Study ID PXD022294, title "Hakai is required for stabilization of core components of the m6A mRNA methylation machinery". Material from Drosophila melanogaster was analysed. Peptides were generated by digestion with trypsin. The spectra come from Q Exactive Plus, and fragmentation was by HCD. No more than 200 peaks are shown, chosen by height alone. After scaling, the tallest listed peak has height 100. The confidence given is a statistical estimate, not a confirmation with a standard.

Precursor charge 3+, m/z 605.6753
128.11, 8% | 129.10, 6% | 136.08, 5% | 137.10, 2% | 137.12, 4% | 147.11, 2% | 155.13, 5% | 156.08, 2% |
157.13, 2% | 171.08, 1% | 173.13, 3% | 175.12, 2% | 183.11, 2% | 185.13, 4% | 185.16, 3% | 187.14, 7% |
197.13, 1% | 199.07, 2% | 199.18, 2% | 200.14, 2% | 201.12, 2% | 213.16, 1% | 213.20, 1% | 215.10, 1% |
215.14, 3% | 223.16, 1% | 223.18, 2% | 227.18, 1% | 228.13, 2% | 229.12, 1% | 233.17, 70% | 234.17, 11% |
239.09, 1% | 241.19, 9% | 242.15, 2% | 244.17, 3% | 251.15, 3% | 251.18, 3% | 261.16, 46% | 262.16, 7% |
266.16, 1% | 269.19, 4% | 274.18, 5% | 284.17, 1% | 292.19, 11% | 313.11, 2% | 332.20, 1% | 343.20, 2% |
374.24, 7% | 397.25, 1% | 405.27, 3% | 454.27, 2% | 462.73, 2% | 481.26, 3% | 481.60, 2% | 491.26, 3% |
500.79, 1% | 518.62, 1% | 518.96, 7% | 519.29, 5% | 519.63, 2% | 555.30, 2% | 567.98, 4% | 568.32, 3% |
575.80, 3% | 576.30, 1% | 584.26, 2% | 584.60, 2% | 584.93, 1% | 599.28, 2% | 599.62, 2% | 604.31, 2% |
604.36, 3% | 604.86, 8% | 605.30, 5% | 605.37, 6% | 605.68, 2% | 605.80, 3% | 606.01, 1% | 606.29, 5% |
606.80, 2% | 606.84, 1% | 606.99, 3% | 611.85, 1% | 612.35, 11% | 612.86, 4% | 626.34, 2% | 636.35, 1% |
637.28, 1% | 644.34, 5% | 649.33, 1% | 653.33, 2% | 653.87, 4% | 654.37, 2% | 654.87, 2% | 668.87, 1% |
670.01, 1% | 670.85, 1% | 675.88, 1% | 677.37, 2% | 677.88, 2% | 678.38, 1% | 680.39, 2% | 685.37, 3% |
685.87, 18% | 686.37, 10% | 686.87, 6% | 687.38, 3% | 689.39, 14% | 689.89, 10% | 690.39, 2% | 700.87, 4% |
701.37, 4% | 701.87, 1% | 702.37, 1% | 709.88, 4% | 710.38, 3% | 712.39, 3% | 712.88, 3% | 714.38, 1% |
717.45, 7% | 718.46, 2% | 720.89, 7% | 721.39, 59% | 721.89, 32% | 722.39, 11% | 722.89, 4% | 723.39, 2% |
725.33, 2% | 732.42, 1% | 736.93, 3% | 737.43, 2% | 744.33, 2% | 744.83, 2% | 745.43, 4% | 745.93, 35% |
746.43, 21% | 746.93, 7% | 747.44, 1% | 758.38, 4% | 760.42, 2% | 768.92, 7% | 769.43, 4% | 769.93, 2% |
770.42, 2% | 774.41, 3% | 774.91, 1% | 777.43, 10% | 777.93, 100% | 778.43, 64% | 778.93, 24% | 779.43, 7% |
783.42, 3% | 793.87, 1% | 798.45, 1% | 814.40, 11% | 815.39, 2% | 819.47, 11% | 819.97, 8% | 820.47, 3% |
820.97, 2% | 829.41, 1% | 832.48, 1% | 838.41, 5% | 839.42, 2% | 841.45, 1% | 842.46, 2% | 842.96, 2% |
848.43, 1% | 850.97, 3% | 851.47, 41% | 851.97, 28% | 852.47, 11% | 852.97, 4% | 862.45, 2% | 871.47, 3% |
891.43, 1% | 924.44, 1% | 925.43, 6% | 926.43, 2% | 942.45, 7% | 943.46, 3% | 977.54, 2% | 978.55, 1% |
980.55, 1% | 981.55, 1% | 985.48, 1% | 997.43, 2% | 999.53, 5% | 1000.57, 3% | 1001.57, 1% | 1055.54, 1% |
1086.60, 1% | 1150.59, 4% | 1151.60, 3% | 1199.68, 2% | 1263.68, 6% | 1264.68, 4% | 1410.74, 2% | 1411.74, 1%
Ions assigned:
- y14++, 777.93
- a2+, 233.17
- y14++ 13C, 778.43
- y13++, 721.39
- b2+, 261.16
- y15++, 851.47
- y14-CH4SO++, 745.93
- y13++ 13C, 721.89
- y15++ 13C, 851.97
- y14++ 13C2, 778.93
- y14-CH4SO++ 13C, 746.43
- y12++, 685.87
- y13-CH4SO++, 689.39
- y2+, 292.19
- y15-CH4SO++, 819.47
- y15++ 13C2, 852.47
- y13++ 13C2, 722.39
- a2+ 13C, 234.17
- y11++, 612.35
- y12++ 13C, 686.37
- y13-CH4SO++ 13C, 689.89
- y15-CH4SO++ 13C, 819.97
- b2+ 13C, 262.16
- y14-CH4SO++ 13C2, 746.93
- y14+++, 518.96
- y14-H2O++, 768.92
- y6+, 717.45
- y14++ 13C3, 779.43
- b3+, 374.24
- y12++ 13C2, 686.87
- y1+, 155.13
- y14+++ 13C, 519.29
- y2-H2O+, 274.18
- y12-CH4SO++, 653.87
- y1-H2O+, 137.12
- y11++ 13C, 612.86
- y15+++, 567.98
- y14-H2O++ 13C, 769.43
- y15++ 13C3, 852.97
- internal LA, 185.13
- y13++ 13C3, 722.89
- y15-CH4SO++ 13C2, 820.47
- y13-H2O++, 712.39
- y9+, 1000.57
- y15+++ 13C, 568.32
- y3+, 405.27
- y12++ 13C3, 687.38
- y13+++, 481.26
- internal LH, 251.15
- y14-H2O++ 13C2, 769.93
- y13+++ 13C, 481.60
- y15-H2O++, 842.46
- b13+, 1410.74
- y13-CH4SO++ 13C2, 690.39
- y6+ 13C, 718.46
- internal LA-CO, 157.13
- internal DI-CO, 201.12
- y14+++ 13C2, 519.63
- internal QL, 242.15
- y12-CH4SO++ 13C, 654.37
- y12-CH4SO++ 13C2, 654.87
- y14-H2O++ 13C3, 770.42
- y15-H2O++ 13C, 842.96
- y15-CH4SO++ 13C3, 820.97
- y9+ 13C, 1001.57
- y9++, 500.79
- internal FLA, 332.20
- b13+ 13C, 1411.74
- internal LH-CO, 223.16
- internal DI, 229.12
- y14-CH4SO++ 13C3, 747.44
- y7+, 832.48
- b6+, 649.33
Candidate peptides:
1) IFLAM(ox)GR(+10)PADIAQLHK(+8), probability 99%
Monoisotopic mass: 1813.9992 Da; Matched intensity: 71%; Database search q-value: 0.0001; Protein match: LD02979p (RanBP3, Q9VCI7); Position in protein: 331-346; Neutral mass: 1814.004 Da